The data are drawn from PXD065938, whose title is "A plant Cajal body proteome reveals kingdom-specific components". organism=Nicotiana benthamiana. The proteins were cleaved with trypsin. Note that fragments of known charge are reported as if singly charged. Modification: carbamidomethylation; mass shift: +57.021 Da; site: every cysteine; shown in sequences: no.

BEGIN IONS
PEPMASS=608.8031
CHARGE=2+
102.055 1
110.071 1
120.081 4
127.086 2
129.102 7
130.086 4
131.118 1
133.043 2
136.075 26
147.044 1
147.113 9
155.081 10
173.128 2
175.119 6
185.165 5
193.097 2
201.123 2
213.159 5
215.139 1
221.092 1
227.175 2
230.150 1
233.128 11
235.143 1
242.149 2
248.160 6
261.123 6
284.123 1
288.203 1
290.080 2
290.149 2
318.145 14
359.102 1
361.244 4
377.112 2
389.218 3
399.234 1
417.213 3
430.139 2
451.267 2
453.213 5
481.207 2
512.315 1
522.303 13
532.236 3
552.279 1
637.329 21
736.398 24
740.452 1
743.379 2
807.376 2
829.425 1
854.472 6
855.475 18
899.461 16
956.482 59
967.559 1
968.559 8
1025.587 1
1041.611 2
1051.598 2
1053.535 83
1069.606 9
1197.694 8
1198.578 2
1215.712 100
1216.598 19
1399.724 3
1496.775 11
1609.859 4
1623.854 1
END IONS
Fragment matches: y_1 = 175.12, y_2 = 288.20, y_3 = 451.27, y_4 = 522.30, y_5 = 637.33, y_6 = 736.40, y_7 = 899.46, y_8 = 956.48, y_9 = 1053.54, b_2 = 261.12, b_3 = 318.15, b_4 = 481.21, a_2 = 233.13, a_3 = 290.15, a_4 = 453.21, precursor = 1216.60, int. PG-CO = 127.09, int. PG = 155.08, int. GY-CO = 193.10, int. GY = 221.09, int. PGYV = 417.21, int. PGYVD = 532.24, imm Y = 136.08
Match: YPGYVDAYLR [0.99]
PTMs: none
Calculated monoisotopic mass: 1215.5924 Da
Precursor mass error: -0.6 ppm
Cleavages seen: 9 of 9
Order taken from the database: none